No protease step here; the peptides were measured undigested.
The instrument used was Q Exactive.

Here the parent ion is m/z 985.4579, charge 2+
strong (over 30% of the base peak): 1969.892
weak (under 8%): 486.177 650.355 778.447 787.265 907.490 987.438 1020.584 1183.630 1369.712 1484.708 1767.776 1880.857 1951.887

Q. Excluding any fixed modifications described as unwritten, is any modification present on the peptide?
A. Yes. Reportable: cyclisation to pyroglutamate on the N-terminus.

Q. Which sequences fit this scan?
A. (pyro)-QSSAEDADYLEKYQRIA
Estimated probability: 0.99

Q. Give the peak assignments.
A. [(650.355, "y5"), (778.447, "y6"), (907.490, "y7"), (1020.584, "y8"), (1183.630, "y9"), (1369.712, "y11"), (1484.708, "y12"), (486.177, "b5"), (787.265, "b8"), (1767.776, "b15"), (1880.857, "b16"), (1969.892, "p")]

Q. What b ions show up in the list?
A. b5, b8, b15 and b16.

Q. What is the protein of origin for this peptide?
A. FMRFamide-like neuropeptides 5 (flp-5, O61466), residues 25 to 41.

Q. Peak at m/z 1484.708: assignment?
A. Ion: y12. m/z: 1484.708. Corresponds to the last 12 residues (DADYLEKYQRIA), charge 1+.